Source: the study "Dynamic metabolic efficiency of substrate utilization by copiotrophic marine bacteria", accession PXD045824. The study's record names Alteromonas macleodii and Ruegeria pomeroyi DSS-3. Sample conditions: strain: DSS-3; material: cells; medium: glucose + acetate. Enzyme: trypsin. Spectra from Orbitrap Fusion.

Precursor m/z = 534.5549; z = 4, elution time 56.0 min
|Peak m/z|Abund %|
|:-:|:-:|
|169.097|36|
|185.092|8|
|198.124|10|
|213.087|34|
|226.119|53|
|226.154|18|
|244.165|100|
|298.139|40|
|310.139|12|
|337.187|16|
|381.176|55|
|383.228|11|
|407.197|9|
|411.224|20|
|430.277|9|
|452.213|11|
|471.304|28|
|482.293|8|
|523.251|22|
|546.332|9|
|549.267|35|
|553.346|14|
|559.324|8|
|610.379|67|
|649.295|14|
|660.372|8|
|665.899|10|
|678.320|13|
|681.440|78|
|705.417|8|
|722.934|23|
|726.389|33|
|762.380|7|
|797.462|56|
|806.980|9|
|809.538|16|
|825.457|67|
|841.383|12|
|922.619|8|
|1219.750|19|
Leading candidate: AAPDPAPAPQPAEIKPIPARK (90%)
Error: +0.3 ppm
Explained intensity: 47%
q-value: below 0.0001
Organism: Ruegeria pomeroyi
Stretches of unproven order: A1-P5, P7-A8, P9-Q10, P11-E13, P16-I17, P18-K21
Peak identities: 298.14 -> int(PAE); 310.14 -> int(PDP); 337.19 -> int(PAPA); 381.18 -> int(APDP); 411.22 -> int(PAEI); 452.21 -> b5; 471.30 -> y4; 482.29 -> y13^3; 523.25 -> b6; 549.27 -> int(PDPAPA); 610.38 -> y11^2; 665.90 -> y12-17^2; 681.44 -> y6; 722.93 -> y13^2; 806.98 -> y15^2; 809.54 -> y7; 922.62 -> y8; 1219.75 -> y11